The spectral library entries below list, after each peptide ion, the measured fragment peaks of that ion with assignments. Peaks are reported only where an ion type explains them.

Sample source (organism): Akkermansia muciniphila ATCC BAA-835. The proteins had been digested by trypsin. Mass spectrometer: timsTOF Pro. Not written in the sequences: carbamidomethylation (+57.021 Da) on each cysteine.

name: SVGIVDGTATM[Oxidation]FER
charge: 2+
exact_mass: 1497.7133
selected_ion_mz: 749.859
peaks:
- {mz: 244.130, intensity: 2783, label: "b3"}
- {mz: 339.205, intensity: 1776, label: "b4-H2O"}
- {mz: 357.213, intensity: 6916, label: "b4"}
- {mz: 456.282, intensity: 1776, label: "b5"}
- {mz: 571.764, intensity: 5173, label: "y10 2+"}
- {mz: 647.811, intensity: 3773, label: "y12-H2O 2+"}
- {mz: 699.305, intensity: 1729, label: "y5"}
- {mz: 717.866, intensity: 1525, label: "precursor-CH4SO 2+"}
- {mz: 741.349, intensity: 3569, label: "precursor-NH3 2+"}
- {mz: 770.344, intensity: 4135, label: "y6"}
- {mz: 871.394, intensity: 4811, label: "y7"}
- {mz: 928.419, intensity: 5879, label: "y8"}
- {mz: 979.443, intensity: 1257, label: "y9-CH4SO"}
- {mz: 1043.448, intensity: 9999, label: "y9"}
- {mz: 1142.504, intensity: 3977, label: "y10"}
Estimated probability: 99%

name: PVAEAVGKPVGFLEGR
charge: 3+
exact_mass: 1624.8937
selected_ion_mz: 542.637
peaks:
- {mz: 232.142, intensity: 282, label: "y2"}
- {mz: 254.115, intensity: 396, label: "int(AEA-H2O)"}
- {mz: 272.124, intensity: 847, label: "int(AEA)"}
- {mz: 285.193, intensity: 867, label: "int(VGK)"}
- {mz: 311.177, intensity: 636, label: "y5 2+"}
- {mz: 361.187, intensity: 295, label: "y3"}
- {mz: 369.213, intensity: 568, label: "a4"}
- {mz: 371.193, intensity: 1162, label: "int(VAEA)"}
- {mz: 397.206, intensity: 1068, label: "b4"}
- {mz: 468.247, intensity: 2790, label: "b5"}
- {mz: 501.796, intensity: 477, label: "y9 2+"}
- {mz: 530.293, intensity: 351, label: "y10 2+"}
- {mz: 530.799, intensity: 448, label: "y10 2+ M+1"}
- {mz: 539.316, intensity: 675, label: "a6"}
- {mz: 567.318, intensity: 815, label: "b6"}
- {mz: 624.332, intensity: 967, label: "b7"}
- {mz: 670.863, intensity: 935, label: "y13-H2O 2+"}
- {mz: 678.357, intensity: 3347, label: "y6"}
- {mz: 679.874, intensity: 1100, label: "y13 2+"}
- {mz: 752.432, intensity: 1175, label: "b8"}
- {mz: 764.928, intensity: 1230, label: "y15 2+"}
- {mz: 765.424, intensity: 1814, label: "y15 2+ M+1"}
- {mz: 777.411, intensity: 581, label: "y7"}
- {mz: 874.474, intensity: 8846, label: "y8"}
- {mz: 1002.586, intensity: 292, label: "y9"}
- {mz: 1059.590, intensity: 617, label: "y10"}
- {mz: 1229.698, intensity: 2519, label: "y12"}
- {mz: 1429.773, intensity: 9999, label: "y14"}
- {mz: 1625.891, intensity: 6982, label: "precursor"}
Estimated probability: 99%

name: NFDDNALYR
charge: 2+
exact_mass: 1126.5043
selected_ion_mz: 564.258
peaks:
- {mz: 262.123, intensity: 742, label: "b2"}
- {mz: 338.183, intensity: 2812, label: "y2"}
- {mz: 377.147, intensity: 1236, label: "b3"}
- {mz: 451.265, intensity: 2227, label: "y3"}
- {mz: 507.241, intensity: 717, label: "y8 2+"}
- {mz: 522.302, intensity: 3016, label: "y4"}
- {mz: 619.317, intensity: 1363, label: "y5-NH3"}
- {mz: 636.344, intensity: 3170, label: "y5"}
- {mz: 734.337, intensity: 620, label: "y6-NH3"}
- {mz: 751.369, intensity: 6530, label: "y6"}
- {mz: 848.381, intensity: 987, label: "y7-H2O"}
- {mz: 866.395, intensity: 9999, label: "y7"}
- {mz: 1013.458, intensity: 702, label: "y8"}
Estimated probability: 99%

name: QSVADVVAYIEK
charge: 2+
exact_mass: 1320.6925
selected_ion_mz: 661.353
peaks:
- {mz: 276.155, intensity: 1006, label: "y2"}
- {mz: 298.142, intensity: 1096, label: "b3-NH3"}
- {mz: 369.175, intensity: 2012, label: "b4-NH3"}
- {mz: 389.236, intensity: 1006, label: "y3"}
- {mz: 552.296, intensity: 4700, label: "y4"}
- {mz: 583.267, intensity: 961, label: "b6-NH3"}
- {mz: 606.307, intensity: 1036, label: "y5-NH3"}
- {mz: 623.345, intensity: 5092, label: "y5"}
- {mz: 722.407, intensity: 9999, label: "y6"}
- {mz: 821.475, intensity: 3933, label: "y7"}
- {mz: 915.460, intensity: 2507, label: "b9-H2O"}
- {mz: 1007.535, intensity: 5285, label: "y9"}
- {mz: 1193.634, intensity: 2027, label: "y11"}
Estimated probability: 99%